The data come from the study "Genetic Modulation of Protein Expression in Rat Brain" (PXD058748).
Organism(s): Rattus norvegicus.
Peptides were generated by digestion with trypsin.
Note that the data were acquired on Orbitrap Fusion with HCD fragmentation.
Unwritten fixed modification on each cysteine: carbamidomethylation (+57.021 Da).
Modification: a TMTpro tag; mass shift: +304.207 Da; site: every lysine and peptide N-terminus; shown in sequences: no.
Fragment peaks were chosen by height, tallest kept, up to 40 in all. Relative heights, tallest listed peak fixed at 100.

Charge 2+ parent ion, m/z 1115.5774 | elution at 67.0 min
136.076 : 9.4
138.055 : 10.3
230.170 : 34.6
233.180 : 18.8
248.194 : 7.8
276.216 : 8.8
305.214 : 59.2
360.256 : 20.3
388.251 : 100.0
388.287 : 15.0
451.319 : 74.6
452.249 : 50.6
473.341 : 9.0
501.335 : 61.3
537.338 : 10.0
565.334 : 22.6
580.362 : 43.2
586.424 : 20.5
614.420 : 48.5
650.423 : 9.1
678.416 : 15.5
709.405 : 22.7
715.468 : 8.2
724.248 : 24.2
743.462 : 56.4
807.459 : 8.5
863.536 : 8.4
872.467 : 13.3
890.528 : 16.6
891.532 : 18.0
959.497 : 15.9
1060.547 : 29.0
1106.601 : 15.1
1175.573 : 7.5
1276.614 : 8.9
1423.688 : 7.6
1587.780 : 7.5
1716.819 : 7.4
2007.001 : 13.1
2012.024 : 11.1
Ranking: {"M[+15.9949]LLEFTDTSYEEK": "99%"}
Theoretical neutral mass: 2229.1372 Da
Backbone bonds with an ion: 12 of 12
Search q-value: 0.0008
Peak identities: y1 (451.319), b2-CH4SO (501.335), whole tag (305.214), b4-CH4SO (743.462), b1 (452.249), b3-CH4SO (614.420), y2 (580.362), y6 (1060.547), y3 (709.405), b2 (565.334), b5-CH4SO 13C (891.532), b5-CH4SO (890.528), y5 (959.497), b3 (678.416), b7-CH4SO (1106.601), y4 (872.467), a2 (537.338), imm. Y (136.076), a3 (650.423), y8 (1276.614), b4 (807.459), y9 (1423.688), y7 (1175.573)